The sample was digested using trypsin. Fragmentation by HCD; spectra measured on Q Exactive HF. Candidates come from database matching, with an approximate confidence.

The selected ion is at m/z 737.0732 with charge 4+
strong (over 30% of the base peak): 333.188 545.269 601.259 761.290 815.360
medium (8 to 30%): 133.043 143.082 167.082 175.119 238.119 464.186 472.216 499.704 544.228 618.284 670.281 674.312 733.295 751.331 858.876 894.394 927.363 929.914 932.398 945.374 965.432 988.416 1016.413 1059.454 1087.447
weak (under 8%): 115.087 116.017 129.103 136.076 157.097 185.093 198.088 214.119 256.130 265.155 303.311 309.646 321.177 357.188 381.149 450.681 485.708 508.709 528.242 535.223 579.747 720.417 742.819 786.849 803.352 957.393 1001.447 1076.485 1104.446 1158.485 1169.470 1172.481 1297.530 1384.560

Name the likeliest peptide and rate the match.
1. RAEDEC(+57.02)PSAAAASGAPGSRGDEEEPDSAR (confident, 99%)

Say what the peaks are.
115.087: internal AA-CO | 133.043: immonium C(cam) | 143.082: internal AA | 157.097: internal PS-CO | 167.082: internal PS-H2O | 175.119: y1 | 185.093: internal PS | 214.119: internal AAA | 238.119: internal PSA-H2O | 256.130: internal PSA | 333.188: y3 | 357.188: b3 | 381.149: b6^2 | 464.186: b8-H2O^2 | 472.216: b4 | 499.704: b9-H2O^2 | 508.709: b9^2 | 528.242: y5-NH3 | 535.223: b10-H2O^2 | 544.228: b10^2 | 545.269: y5 | 579.747: b11^2 | 601.259: b5 | 674.312: y6 | 733.295: a6 | 742.819: y14-NH3^2 | 751.331: y14^2 | 761.290: b6 | 786.849: y15^2 | 803.352: y7 | 815.360: y16^2 | 858.876: y17^2 | 894.394: y18^2 | 927.363: b8-H2O | 929.914: y19^2 | 932.398: y8 | 945.374: b8 | 965.432: y20^2 | 988.416: a9 | 1016.413: b9 | 1059.454: a10 | 1087.447: b10 | 1104.446: y10 | 1158.485: b11